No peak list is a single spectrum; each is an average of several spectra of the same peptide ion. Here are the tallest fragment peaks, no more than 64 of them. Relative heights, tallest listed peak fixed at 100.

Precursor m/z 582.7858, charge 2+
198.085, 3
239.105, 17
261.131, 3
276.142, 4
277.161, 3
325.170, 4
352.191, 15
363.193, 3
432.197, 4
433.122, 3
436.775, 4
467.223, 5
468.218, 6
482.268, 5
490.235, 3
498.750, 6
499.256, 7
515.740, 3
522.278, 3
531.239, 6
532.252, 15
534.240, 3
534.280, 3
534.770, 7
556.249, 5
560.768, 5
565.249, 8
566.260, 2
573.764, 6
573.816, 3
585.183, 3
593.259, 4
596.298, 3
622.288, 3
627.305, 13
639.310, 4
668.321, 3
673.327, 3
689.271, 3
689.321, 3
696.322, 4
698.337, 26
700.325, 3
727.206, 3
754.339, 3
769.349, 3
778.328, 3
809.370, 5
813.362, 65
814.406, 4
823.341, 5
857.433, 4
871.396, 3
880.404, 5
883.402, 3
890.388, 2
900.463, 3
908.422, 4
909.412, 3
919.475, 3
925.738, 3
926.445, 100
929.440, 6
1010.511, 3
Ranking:
  THLDATYSTR, probability 0.99
Modified residues: none | Formula: C49H77N15O18 | Calculated monoisotopic mass: 1163.5571 Da | Bonds covered: 7 of 9 | Residues whose order the peaks leave open: S8-R10
Explained peaks:
239.105: b2
352.191: b3
363.193: y3
467.223: b4
532.252: y9^2
573.764: parent-18^2
627.305: y5
639.310: b6
698.337: y6
813.362: y7
871.396: b8-18
908.422: y8-18
909.412: y8-17
926.445: y8

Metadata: This sample is of Zea mays origin. Fragmentation type: CID.